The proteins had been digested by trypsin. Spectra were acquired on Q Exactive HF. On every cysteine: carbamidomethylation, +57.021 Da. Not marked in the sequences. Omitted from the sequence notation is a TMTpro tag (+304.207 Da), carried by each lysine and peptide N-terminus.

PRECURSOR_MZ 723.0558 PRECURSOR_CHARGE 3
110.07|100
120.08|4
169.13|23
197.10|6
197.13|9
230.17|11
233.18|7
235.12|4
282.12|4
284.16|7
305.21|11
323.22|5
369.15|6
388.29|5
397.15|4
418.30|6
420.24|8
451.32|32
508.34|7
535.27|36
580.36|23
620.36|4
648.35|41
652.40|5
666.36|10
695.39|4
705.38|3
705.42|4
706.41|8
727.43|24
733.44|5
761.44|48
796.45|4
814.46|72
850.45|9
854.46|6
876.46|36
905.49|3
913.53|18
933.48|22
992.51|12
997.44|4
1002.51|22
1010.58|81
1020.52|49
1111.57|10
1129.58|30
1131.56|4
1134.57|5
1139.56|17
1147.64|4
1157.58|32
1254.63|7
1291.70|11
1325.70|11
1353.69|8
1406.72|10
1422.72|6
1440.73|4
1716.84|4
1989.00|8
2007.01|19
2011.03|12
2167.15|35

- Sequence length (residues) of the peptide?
  Length: 14 residues.

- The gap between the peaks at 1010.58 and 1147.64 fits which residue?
  Gap of 137.06 observed, consistent with residue mass 137.06 for histidine (H).

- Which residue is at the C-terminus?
  Residue: lysine (K).

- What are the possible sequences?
  DDILN[Deamidated]GSHPVSFEK
Conf.: 99%

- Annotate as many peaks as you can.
  110.07 → imm. H
120.08 → imm. F
169.13 → internal-PV-CO
197.13 → internal-PV
235.12 → internal-HP
282.12 → internal-GSH
284.16 → internal-PVS
305.21 → intact tag
397.15 → internal-N[Deamidated]GSH
420.24 → b1+
451.32 → y1+
535.27 → b2+
580.36 → y2+
620.36 → a3+
648.35 → b3+
727.43 → y3+
733.44 → a4+
761.44 → b4+
796.45 → y4-H2O+
814.46 → y4+
876.46 → b5+
905.49 → a6+
913.53 → y5+
933.48 → b6+
1002.51 → b7-H2O+
1010.58 → y6+
1020.52 → b7+
1129.58 → a8+
1139.56 → b8-H2O+
1147.64 → y7+
1157.58 → b8+
1254.63 → b9+
1291.70 → y9+
1325.70 → a10+
1353.69 → b10+
1406.72 → y10+
1422.72 → b11-H2O+
1440.73 → b11+
1716.84 → b13+
2167.15 → precursor+

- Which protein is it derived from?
  Talin 2 (Tln2, D3ZA84), residues 225 to 238.

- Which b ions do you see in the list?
  b1, b2, b3, b4, b5, b6, b7, b8, b9, b10, b11 and b13.